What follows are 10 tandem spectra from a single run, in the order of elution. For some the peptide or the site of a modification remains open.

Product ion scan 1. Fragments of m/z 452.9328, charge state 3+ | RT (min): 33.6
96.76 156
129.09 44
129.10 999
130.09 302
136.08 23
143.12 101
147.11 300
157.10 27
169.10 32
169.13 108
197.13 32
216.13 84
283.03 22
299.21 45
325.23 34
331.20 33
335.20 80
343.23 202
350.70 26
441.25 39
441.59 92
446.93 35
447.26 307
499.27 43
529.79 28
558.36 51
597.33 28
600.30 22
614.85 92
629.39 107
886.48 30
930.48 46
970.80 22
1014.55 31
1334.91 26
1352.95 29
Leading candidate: KGIKDGEASKPVK
Match probability: 99%
Precursor error: -0.5 ppm
Residues whose order the peaks leave open: G2-I3, D5-E7, P11-V12
Peak annotations:
96.76 156 n/a
129.09 44 n/a
129.10 999 y1-H2O
130.09 302 y1-NH3
136.08 23 n/a
143.12 101 n/a
147.11 300 y1
157.10 27 n/a
169.10 32 b2-NH3
169.13 108 internal PV-CO
197.13 32 internal PV
216.13 84 internal SK
283.03 22 n/a
299.21 45 b3
325.23 34 y3-H2O
331.20 33 n/a
335.20 80 n/a
343.23 202 y3
350.70 26 n/a
441.25 39 n/a
441.59 92 n/a
446.93 35 precursor-H2O+++
447.26 307 precursor-NH3+++
499.27 43 b10-NH3++
529.79 28 y10++
558.36 51 y5
597.33 28 b12-NH3++
600.30 22 n/a
614.85 92 y12++
629.39 107 y6
886.48 30 b9
930.48 46 y9
970.80 22 n/a
1014.55 31 b10
1334.91 26 n/a
1352.95 29 n/a

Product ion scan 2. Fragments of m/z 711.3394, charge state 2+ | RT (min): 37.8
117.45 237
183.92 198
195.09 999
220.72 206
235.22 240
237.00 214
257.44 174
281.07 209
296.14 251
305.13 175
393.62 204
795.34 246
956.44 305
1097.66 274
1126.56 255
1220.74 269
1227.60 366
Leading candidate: GHTGIVNSC[Carbamidomethyl]HPSR
Match probability: 90%
Precursor error: +0.9 ppm
Residues whose order the peaks leave open: G1-H2, G4-I5, V6-R13
Peak annotations:
117.45 237 n/a
183.92 198 n/a
195.09 999 b2
220.72 206 n/a
235.22 240 n/a
237.00 214 n/a
257.44 174 n/a
281.07 209 n/a
296.14 251 b3
305.13 175 n/a
393.62 204 n/a
795.34 246 n/a
956.44 305 y8
1097.66 274 n/a
1126.56 255 y10
1220.74 269 n/a
1227.60 366 y11

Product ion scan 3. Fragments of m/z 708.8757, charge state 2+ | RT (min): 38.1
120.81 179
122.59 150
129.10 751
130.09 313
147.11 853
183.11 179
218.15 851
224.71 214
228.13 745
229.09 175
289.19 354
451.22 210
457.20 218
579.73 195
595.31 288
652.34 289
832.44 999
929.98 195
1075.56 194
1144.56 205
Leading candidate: LNNDKGSTAVQAAK
Match probability: 99%
Precursor error: -0.0 ppm
Residues whose order the peaks leave open: G6-A9, V10-Q11
Peak annotations:
120.81 179 n/a
122.59 150 n/a
129.10 751 y1-H2O
130.09 313 y1-NH3
147.11 853 y1
183.11 179 n/a
218.15 851 y2
224.71 214 n/a
228.13 745 b2
229.09 175 internal NN
289.19 354 y3
451.22 210 b9++
457.20 218 b4
579.73 195 n/a
595.31 288 y12++
652.34 289 y13++
832.44 999 y9
929.98 195 n/a
1075.56 194 y11
1144.56 205 n/a

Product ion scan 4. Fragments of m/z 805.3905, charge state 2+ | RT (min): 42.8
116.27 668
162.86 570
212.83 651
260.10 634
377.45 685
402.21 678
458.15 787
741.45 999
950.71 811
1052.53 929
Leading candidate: AMGVAQHHDSVTGTAK
Match probability: 60%
Peak annotations:
116.27 668 n/a
162.86 570 n/a
212.83 651 n/a
260.10 634 b3
377.45 685 n/a
402.21 678 n/a
458.15 787 n/a
741.45 999 n/a
950.71 811 n/a
1052.53 929 y10

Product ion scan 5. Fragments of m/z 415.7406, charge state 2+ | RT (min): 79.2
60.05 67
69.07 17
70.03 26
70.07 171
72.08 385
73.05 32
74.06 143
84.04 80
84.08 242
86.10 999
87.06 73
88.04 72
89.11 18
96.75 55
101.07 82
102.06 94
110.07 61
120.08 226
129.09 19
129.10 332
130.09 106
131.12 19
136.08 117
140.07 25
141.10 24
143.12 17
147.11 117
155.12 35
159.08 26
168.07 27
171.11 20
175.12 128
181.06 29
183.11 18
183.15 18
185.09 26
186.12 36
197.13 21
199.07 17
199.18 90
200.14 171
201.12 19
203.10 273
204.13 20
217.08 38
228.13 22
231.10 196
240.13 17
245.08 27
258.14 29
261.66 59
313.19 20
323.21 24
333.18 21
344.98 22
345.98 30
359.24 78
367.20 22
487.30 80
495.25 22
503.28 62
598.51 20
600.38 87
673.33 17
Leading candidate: TELQALR
Match probability: 90%
Precursor error: +1.1 ppm
Residues whose order the peaks leave open: T1-E2, A5-L6
Peak annotations:
60.05 67 n/a
69.07 17 n/a
70.03 26 n/a
70.07 171 n/a
72.08 385 n/a
73.05 32 n/a
74.06 143 a1
84.04 80 imm. E-H2O
84.08 242 n/a
86.10 999 imm. L/I
87.06 73 n/a
88.04 72 n/a
89.11 18 n/a
96.75 55 n/a
101.07 82 imm. Q
102.06 94 imm. E
110.07 61 n/a
120.08 226 n/a
129.09 19 n/a
129.10 332 n/a
130.09 106 n/a
131.12 19 n/a
136.08 117 n/a
140.07 25 n/a
141.10 24 n/a
143.12 17 n/a
147.11 117 n/a
155.12 35 n/a
159.08 26 n/a
168.07 27 n/a
171.11 20 n/a
175.12 128 y1
181.06 29 n/a
183.11 18 n/a
183.15 18 n/a
185.09 26 n/a
186.12 36 n/a
197.13 21 n/a
199.07 17 n/a
199.18 90 n/a
200.14 171 n/a
201.12 19 n/a
203.10 273 a2
204.13 20 n/a
217.08 38 n/a
228.13 22 n/a
231.10 196 b2
240.13 17 n/a
245.08 27 n/a
258.14 29 n/a
261.66 59 n/a
313.19 20 internal LQA
323.21 24 n/a
333.18 21 n/a
344.98 22 n/a
345.98 30 n/a
359.24 78 y3
367.20 22 n/a
487.30 80 y4
495.25 22 n/a
503.28 62 n/a
598.51 20 n/a
600.38 87 y5
673.33 17 n/a

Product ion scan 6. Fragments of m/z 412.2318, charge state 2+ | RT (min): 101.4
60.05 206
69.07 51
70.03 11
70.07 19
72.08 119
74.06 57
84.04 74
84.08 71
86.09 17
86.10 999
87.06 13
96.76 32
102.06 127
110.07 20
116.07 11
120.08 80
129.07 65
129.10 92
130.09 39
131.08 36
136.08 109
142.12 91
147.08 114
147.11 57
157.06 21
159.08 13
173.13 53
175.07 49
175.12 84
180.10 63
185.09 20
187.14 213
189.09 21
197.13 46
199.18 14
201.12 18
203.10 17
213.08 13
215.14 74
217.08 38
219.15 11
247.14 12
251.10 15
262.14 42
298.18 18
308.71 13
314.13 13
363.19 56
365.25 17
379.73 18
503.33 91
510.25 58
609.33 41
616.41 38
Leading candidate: ITVFTDK
Match probability: 95%
Precursor error: +0.4 ppm
Residues whose order the peaks leave open: I1-T2
Peak annotations:
60.05 206 n/a
69.07 51 n/a
70.03 11 n/a
70.07 19 n/a
72.08 119 imm. V
74.06 57 imm. T
84.04 74 n/a
84.08 71 imm. K-NH3
86.09 17 n/a
86.10 999 imm. L/I
87.06 13 n/a
96.76 32 n/a
102.06 127 n/a
110.07 20 n/a
116.07 11 n/a
120.08 80 imm. F
129.07 65 n/a
129.10 92 y1-H2O
130.09 39 y1-NH3
131.08 36 n/a
136.08 109 n/a
142.12 91 n/a
147.08 114 n/a
147.11 57 y1
157.06 21 n/a
159.08 13 n/a
173.13 53 internal TV-CO
175.07 49 n/a
175.12 84 n/a
180.10 63 n/a
185.09 20 n/a
187.14 213 a2
189.09 21 internal TD-CO
197.13 46 b2-H2O
199.18 14 n/a
201.12 18 internal TV
203.10 17 n/a
213.08 13 n/a
215.14 74 b2
217.08 38 internal TD
219.15 11 internal VF-CO
247.14 12 internal VF
251.10 15 n/a
262.14 42 y2
298.18 18 n/a
308.71 13 n/a
314.13 13 n/a
363.19 56 y3
365.25 17 n/a
379.73 18 n/a
503.33 91 n/a
510.25 58 y4
609.33 41 y5
616.41 38 n/a

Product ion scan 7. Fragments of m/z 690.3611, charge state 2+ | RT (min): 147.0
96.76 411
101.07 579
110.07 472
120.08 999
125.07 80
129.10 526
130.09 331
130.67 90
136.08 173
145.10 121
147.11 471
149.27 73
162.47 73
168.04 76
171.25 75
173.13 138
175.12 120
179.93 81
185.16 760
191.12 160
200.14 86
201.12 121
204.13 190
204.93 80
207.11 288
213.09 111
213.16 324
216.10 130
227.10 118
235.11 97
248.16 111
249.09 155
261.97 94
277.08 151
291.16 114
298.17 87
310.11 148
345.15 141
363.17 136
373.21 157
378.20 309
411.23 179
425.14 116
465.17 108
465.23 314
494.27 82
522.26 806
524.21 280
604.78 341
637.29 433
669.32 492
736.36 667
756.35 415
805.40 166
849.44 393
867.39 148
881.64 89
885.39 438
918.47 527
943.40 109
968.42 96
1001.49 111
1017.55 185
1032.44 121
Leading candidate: FSQVLSNNLETK
Match probability: 99%
Precursor error: -1.2 ppm
Residues whose order the peaks leave open: F1-S2, S6-E10
Peak annotations:
96.76 411 n/a
101.07 579 imm. Q
110.07 472 n/a
120.08 999 imm. F
125.07 80 n/a
129.10 526 y1-H2O
130.09 331 y1-NH3
130.67 90 n/a
136.08 173 n/a
145.10 121 n/a
147.11 471 y1
149.27 73 n/a
162.47 73 n/a
168.04 76 n/a
171.25 75 n/a
173.13 138 n/a
175.12 120 n/a
179.93 81 n/a
185.16 760 n/a
191.12 160 n/a
200.14 86 n/a
201.12 121 n/a
204.13 190 n/a
204.93 80 n/a
207.11 288 a2
213.09 111 n/a
213.16 324 n/a
216.10 130 n/a
227.10 118 n/a
235.11 97 b2
248.16 111 y2
249.09 155 n/a
261.97 94 n/a
277.08 151 n/a
291.16 114 n/a
298.17 87 n/a
310.11 148 n/a
345.15 141 b3-H2O
363.17 136 b3
373.21 157 n/a
378.20 309 n/a
411.23 179 n/a
425.14 116 n/a
465.17 108 n/a
465.23 314 n/a
494.27 82 n/a
522.26 806 n/a
524.21 280 n/a
604.78 341 n/a
637.29 433 n/a
669.32 492 n/a
736.36 667 n/a
756.35 415 n/a
805.40 166 y7
849.44 393 n/a
867.39 148 n/a
881.64 89 n/a
885.39 438 n/a
918.47 527 y8
943.40 109 n/a
968.42 96 n/a
1001.49 111 n/a
1017.55 185 y9
1032.44 121 n/a
Probable co-eluting peptide: IVDGHDVISTM[Oxidation]ESFGSSSGK, 3+, precursor 690.32. Ions: 204.13 = y2, 213.16 = b2, 291.16 = y3, 378.20 = y4, 465.23 = y5, 637.29 = b6, 669.32 = y7, 736.36 = b7, 756.35 = y8, 849.44 = b8, 885.39 = y9

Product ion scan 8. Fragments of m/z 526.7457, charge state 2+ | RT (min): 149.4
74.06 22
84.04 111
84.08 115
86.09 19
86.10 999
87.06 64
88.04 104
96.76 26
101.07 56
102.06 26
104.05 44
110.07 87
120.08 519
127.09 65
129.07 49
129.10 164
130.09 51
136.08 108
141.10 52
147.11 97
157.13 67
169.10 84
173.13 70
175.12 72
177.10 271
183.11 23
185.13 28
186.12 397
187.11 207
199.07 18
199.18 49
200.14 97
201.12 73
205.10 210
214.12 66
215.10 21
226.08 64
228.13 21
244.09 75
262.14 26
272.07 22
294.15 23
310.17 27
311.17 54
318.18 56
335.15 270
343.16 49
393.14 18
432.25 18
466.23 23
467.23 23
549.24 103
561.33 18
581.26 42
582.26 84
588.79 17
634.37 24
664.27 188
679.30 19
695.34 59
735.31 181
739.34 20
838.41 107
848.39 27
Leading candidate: GFLADVDC[Carbamidomethyl]R
Match probability: 99%
Precursor error: +1.1 ppm
Residues whose order the peaks leave open: G1-F2, V6-D7
Peak annotations:
74.06 22 n/a
84.04 111 n/a
84.08 115 n/a
86.09 19 n/a
86.10 999 imm. L/I
87.06 64 n/a
88.04 104 imm. D
96.76 26 n/a
101.07 56 n/a
102.06 26 n/a
104.05 44 n/a
110.07 87 n/a
120.08 519 imm. F
127.09 65 n/a
129.07 49 n/a
129.10 164 n/a
130.09 51 n/a
136.08 108 n/a
141.10 52 n/a
147.11 97 n/a
157.13 67 internal LA-CO
169.10 84 n/a
173.13 70 n/a
175.12 72 y1
177.10 271 a2
183.11 23 n/a
185.13 28 internal LA
186.12 397 n/a
187.11 207 internal DV-CO
199.07 18 n/a
199.18 49 n/a
200.14 97 n/a
201.12 73 n/a
205.10 210 b2
214.12 66 n/a
215.10 21 internal DV
226.08 64 n/a
228.13 21 n/a
244.09 75 n/a
262.14 26 n/a
272.07 22 n/a
294.15 23 n/a
310.17 27 n/a
311.17 54 n/a
318.18 56 b3
335.15 270 y2
343.16 49 n/a
393.14 18 n/a
432.25 18 n/a
466.23 23 n/a
467.23 23 n/a
549.24 103 y4
561.33 18 n/a
581.26 42 n/a
582.26 84 n/a
588.79 17 n/a
634.37 24 n/a
664.27 188 y5
679.30 19 n/a
695.34 59 n/a
735.31 181 y6
739.34 20 n/a
838.41 107 n/a
848.39 27 y7

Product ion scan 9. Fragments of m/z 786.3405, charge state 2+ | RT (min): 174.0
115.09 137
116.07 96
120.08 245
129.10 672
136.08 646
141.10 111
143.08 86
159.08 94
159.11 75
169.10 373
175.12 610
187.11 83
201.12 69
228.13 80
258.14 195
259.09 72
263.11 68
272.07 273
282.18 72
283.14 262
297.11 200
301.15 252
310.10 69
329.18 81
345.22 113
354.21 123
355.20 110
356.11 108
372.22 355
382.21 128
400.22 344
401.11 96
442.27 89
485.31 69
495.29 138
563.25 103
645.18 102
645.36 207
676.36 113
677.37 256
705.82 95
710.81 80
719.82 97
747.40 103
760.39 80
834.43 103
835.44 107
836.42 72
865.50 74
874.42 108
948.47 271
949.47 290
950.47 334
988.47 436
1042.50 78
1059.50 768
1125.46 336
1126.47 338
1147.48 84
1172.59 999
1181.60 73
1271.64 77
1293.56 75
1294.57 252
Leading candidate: [Gln->pyro-Glu]-QC[Carbamidomethyl]EEDLKNFKYD
Match probability: 90%
Precursor error: +3.5 ppm
Residues whose order the peaks leave open: Q1-C2, E4-D5, L6-F9
Peak annotations:
115.09 137 n/a
116.07 96 n/a
120.08 245 imm. F
129.10 672 n/a
136.08 646 imm. Y
141.10 111 n/a
143.08 86 n/a
159.08 94 n/a
159.11 75 n/a
169.10 373 n/a
175.12 610 n/a
187.11 83 n/a
201.12 69 n/a
228.13 80 n/a
258.14 195 n/a
259.09 72 n/a
263.11 68 n/a
272.07 273 b2
282.18 72 n/a
283.14 262 n/a
297.11 200 y2
301.15 252 n/a
310.10 69 n/a
329.18 81 n/a
345.22 113 n/a
354.21 123 n/a
355.20 110 n/a
356.11 108 n/a
372.22 355 n/a
382.21 128 n/a
400.22 344 n/a
401.11 96 b3
442.27 89 n/a
485.31 69 n/a
495.29 138 n/a
563.25 103 n/a
645.18 102 b5
645.36 207 n/a
676.36 113 n/a
677.37 256 n/a
705.82 95 n/a
710.81 80 b11-H2O++
719.82 97 b11++
747.40 103 n/a
760.39 80 n/a
834.43 103 n/a
835.44 107 n/a
836.42 72 n/a
865.50 74 n/a
874.42 108 n/a
948.47 271 n/a
949.47 290 n/a
950.47 334 n/a
988.47 436 n/a
1042.50 78 n/a
1059.50 768 n/a
1125.46 336 n/a
1126.47 338 n/a
1147.48 84 b9
1172.59 999 n/a
1181.60 73 n/a
1271.64 77 n/a
1293.56 75 n/a
1294.57 252 n/a
Probable co-eluting peptide: AATGVLANNDDELIR, 2+, precursor 786.40. Ions: 143.08 = b2, 175.12 = y1, 301.15 = b4, 400.22 = b5, 645.36 = y5, 988.47 = y8, 1059.50 = y9, 1172.59 = y10

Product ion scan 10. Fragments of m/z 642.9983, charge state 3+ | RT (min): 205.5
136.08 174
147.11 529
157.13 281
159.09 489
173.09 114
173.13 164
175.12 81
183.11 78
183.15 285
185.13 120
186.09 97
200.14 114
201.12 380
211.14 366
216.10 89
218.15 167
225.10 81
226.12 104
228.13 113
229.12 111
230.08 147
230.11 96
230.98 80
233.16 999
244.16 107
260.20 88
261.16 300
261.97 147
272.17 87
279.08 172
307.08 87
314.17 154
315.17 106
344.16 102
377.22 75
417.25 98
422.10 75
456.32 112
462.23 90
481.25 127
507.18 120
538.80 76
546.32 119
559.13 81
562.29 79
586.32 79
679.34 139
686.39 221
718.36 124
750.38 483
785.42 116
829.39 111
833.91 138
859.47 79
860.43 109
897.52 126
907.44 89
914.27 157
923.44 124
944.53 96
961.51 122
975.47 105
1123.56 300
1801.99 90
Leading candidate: LFTNQTVSLDFDKAEAK
Match probability: 90%
Precursor error: -0.2 ppm
Residues whose order the peaks leave open: T3-V7, S8-L9, D10-D12, K13-E15
Peak annotations:
136.08 174 n/a
147.11 529 y1
157.13 281 n/a
159.09 489 n/a
173.09 114 n/a
173.13 164 n/a
175.12 81 n/a
183.11 78 n/a
183.15 285 n/a
185.13 120 n/a
186.09 97 n/a
200.14 114 y2-H2O
201.12 380 y2-NH3
211.14 366 n/a
216.10 89 n/a
218.15 167 y2
225.10 81 n/a
226.12 104 n/a
228.13 113 n/a
229.12 111 n/a
230.08 147 n/a
230.11 96 n/a
230.98 80 n/a
233.16 999 a2
244.16 107 n/a
260.20 88 n/a
261.16 300 b2
261.97 147 n/a
272.17 87 n/a
279.08 172 n/a
307.08 87 n/a
314.17 154 n/a
315.17 106 internal DKA
344.16 102 internal TNQ
377.22 75 n/a
417.25 98 n/a
422.10 75 n/a
456.32 112 n/a
462.23 90 y8++
481.25 127 n/a
507.18 120 n/a
538.80 76 n/a
546.32 119 y5
559.13 81 n/a
562.29 79 n/a
586.32 79 n/a
679.34 139 n/a
686.39 221 n/a
718.36 124 n/a
750.38 483 n/a
785.42 116 n/a
829.39 111 n/a
833.91 138 y15++
859.47 79 n/a
860.43 109 n/a
897.52 126 n/a
907.44 89 y16++
914.27 157 n/a
923.44 124 y8
944.53 96 n/a
961.51 122 n/a
975.47 105 n/a
1123.56 300 y10
1801.99 90 n/a

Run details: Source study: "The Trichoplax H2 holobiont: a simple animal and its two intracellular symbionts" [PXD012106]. The analysed material came from Trichoplax sp. H2. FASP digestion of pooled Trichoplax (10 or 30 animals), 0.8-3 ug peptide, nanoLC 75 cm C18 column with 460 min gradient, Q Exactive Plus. Experimental condition: material: whole animals. Protease: trypsin. How were the ions fragmented? By HCD.